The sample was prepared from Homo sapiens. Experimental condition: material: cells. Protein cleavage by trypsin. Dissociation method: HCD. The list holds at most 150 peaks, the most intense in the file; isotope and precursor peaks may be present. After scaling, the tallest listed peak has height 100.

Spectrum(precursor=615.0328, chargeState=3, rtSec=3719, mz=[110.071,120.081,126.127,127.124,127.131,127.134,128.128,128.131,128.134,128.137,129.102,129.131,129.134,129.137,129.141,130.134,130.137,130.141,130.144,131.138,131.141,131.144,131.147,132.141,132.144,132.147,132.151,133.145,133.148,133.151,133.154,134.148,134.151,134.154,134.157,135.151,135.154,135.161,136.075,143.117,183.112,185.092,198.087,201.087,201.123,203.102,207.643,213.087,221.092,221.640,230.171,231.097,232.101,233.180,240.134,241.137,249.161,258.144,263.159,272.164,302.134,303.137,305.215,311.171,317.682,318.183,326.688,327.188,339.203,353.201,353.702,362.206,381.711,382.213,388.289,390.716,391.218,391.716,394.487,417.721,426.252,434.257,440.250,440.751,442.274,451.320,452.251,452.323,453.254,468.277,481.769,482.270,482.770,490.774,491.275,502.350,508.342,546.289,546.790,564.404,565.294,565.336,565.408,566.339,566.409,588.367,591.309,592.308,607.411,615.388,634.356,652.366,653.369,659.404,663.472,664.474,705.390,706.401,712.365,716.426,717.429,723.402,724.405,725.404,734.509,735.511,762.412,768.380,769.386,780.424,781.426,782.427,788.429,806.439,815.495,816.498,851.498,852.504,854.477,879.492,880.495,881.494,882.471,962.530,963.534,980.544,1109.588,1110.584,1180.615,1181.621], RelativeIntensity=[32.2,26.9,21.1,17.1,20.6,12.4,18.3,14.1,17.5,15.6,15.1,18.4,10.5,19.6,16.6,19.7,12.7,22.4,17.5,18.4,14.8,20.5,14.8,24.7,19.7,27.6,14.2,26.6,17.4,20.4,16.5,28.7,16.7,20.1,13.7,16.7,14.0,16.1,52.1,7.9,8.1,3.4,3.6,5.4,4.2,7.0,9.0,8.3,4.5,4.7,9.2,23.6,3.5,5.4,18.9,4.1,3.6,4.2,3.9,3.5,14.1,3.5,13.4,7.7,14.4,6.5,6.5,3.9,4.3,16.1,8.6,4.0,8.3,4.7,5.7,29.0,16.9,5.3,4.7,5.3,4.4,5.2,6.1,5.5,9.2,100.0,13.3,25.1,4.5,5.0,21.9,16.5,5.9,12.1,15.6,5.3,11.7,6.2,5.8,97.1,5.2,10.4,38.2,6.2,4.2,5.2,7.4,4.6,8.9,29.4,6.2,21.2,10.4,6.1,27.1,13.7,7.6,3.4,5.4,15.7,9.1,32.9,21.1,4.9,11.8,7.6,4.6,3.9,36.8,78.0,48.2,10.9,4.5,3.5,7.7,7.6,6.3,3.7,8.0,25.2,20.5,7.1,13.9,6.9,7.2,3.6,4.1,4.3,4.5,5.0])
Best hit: (tmtpro)-M(ox)LSAGVTEAVLK(tmtpro)
Confidence: high, 99%
Alternatives: none found
Molecular formula: C69[13C]14H145N15[15N]4O24S; Calculated monoisotopic mass: 1842.0782 Da; Error: -0.9 ppm; Bond coverage: 11 of 11; Protein: Rap1 GTPase-GDP dissociation stimulator 1 (RAP1GDS1, P52306); Residues: 398-409; Protein's organism: Homo sapiens; Stretches of unproven order: none
Labelled peaks: 451.320 is y1 +K(tmtpro), 564.404 is y2 +L, 663.472 is y3 +V, 734.509 is y4 +A, 452.251 is b1 +(tmtpro)-M(ox), 565.336 is b2 +L, 652.366 is b3 +S, 723.402 is b4 +A, 780.424 is b5 +G, 879.492 is b6 +V, 980.544 is b7 +T, 1109.588 is b8 +E, 1180.615 is b9 +A, 588.367 is b3-CH4SO, 634.356 is b3-H2O, 659.404 is b4-CH4SO, 705.390 is b4-H2O, 716.426 is b5-CH4SO, 762.412 is b5-H2O, 815.495 is b6-CH4SO, 962.530 is b7-H2O, 851.498 is a6, 240.134 is GVT-H2O internal, 258.144 is GVT internal, 302.134 is TEA internal, 305.215 is intact tag, 126.127 is reporter ion, 127.124 is reporter ion, 127.131 is reporter ion, 127.134 is reporter ion, 128.128 is reporter ion, 128.131 is reporter ion, 128.134 is reporter ion, 128.137 is reporter ion, 129.131 is reporter ion, 129.134 is reporter ion, 129.137 is reporter ion, 129.141 is reporter ion, 130.134 is reporter ion, 130.137 is reporter ion, 130.141 is reporter ion, 130.144 is reporter ion, 131.138 is reporter ion, 131.141 is reporter ion, 131.144 is reporter ion, 131.147 is reporter ion, 132.141 is reporter ion, 132.144 is reporter ion, 132.147 is reporter ion, 132.151 is reporter ion, 133.145 is reporter ion, 133.148 is reporter ion, 133.151 is reporter ion, 133.154 is reporter ion, 134.148 is reporter ion, 134.151 is reporter ion, 134.154 is reporter ion, 134.157 is reporter ion, 135.151 is reporter ion, 135.154 is reporter ion, 135.161 is reporter ion, 241.137 is GVT-H2O internal isotope, 303.137 is TEA internal isotope, 452.323 is y1 isotope, 453.254 is b1 isotope, 565.408 is y2 isotope, 566.339 is b2 isotope, 566.409 is y2 2nd isotope, 653.369 is b3 isotope, 664.474 is y3 isotope, 717.429 is b5-CH4SO isotope, 724.405 is b4 isotope, 725.404 is b4 2nd isotope, 735.511 is y4 isotope, 781.426 is b5 isotope, 782.427 is b5 2nd isotope, 816.498 is b6-CH4SO isotope, 852.504 is a6 isotope, 880.495 is b6 isotope, 881.494 is b6 2nd isotope, 963.534 is b7-H2O isotope, 1110.584 is b8 isotope, 1181.621 is b9 isotope